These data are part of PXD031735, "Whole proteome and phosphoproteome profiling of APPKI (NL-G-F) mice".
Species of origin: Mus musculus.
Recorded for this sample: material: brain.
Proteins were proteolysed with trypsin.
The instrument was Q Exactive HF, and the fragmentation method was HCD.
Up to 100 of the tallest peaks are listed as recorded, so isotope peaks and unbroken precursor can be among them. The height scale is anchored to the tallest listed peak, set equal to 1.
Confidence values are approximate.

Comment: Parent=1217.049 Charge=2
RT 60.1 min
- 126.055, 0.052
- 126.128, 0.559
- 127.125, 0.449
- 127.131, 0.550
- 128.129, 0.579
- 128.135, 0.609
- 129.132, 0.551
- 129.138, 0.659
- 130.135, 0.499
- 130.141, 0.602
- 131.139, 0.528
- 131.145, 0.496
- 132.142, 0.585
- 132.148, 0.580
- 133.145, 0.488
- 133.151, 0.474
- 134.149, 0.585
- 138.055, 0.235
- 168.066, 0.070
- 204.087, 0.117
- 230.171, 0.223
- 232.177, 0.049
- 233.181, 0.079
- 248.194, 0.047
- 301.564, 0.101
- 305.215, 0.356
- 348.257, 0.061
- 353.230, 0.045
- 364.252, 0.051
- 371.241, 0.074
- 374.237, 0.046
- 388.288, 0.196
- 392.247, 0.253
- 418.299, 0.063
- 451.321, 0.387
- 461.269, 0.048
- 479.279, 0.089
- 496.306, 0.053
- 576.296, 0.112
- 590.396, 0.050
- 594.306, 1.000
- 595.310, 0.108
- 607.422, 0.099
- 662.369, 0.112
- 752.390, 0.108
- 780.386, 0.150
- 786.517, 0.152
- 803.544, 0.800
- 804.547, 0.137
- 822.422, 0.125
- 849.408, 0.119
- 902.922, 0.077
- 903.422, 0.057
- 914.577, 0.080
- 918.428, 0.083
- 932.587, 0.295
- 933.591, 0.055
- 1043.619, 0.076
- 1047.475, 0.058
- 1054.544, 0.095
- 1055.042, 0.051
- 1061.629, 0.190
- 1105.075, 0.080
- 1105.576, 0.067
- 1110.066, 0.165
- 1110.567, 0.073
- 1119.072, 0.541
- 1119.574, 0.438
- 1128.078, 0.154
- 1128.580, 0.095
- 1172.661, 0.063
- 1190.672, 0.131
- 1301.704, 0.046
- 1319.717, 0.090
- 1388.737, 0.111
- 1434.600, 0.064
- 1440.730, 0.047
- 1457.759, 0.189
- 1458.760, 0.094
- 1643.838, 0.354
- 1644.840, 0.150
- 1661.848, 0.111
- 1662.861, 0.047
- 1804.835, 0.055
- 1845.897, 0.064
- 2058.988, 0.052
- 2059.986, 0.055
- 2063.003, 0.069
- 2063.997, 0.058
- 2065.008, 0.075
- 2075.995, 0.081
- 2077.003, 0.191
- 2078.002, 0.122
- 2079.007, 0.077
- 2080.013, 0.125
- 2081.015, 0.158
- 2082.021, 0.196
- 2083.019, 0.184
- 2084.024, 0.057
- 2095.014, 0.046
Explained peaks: b3 594.306 | y4 803.544 | tag reporter 129.138 | tag reporter 128.135 | tag reporter 130.141 | tag reporter 132.142 | tag reporter 134.149 | tag reporter 132.148 | tag reporter 128.129 | tag reporter 126.128 | tag reporter 129.132 | tag reporter 127.131 | tag reporter 131.139 | tag reporter 130.135 | tag reporter 131.145 | tag reporter 133.145 | tag reporter 133.151 | tag reporter 127.125 | y1 451.321 | cleaved tag 305.215 | y5 932.587 | b1 392.247 | y6 1061.629 | y4-NH3 786.517 | b4 780.386 | y4 iso1 804.547 | y7 1190.672 | b5-H3PO4 849.408 | b3-H2O 576.296 | y9-H3PO4 1388.737 | a4 752.390 | b3 iso1 595.310 | y2 607.422 | y8 1319.717 | b2 479.279 | y5-H2O 914.577 | y6-H2O 1043.619 | y7-H2O 1172.661 | y5 iso1 933.591 | a1 364.252 | y2-NH3 590.396 | b2-H2O 461.269 | y8-H2O 1301.704 | int. PVR 353.230
Peptide candidates: {"(tmtpro)-SSDWS(ph)S(ph)EEEEPVRK(tmtpro)": "99%"}
Calculated mass: 2432.0795 Da
Share of listed intensity explained: 68%
Species: Mus musculus
Observed mass: 2432.083 Da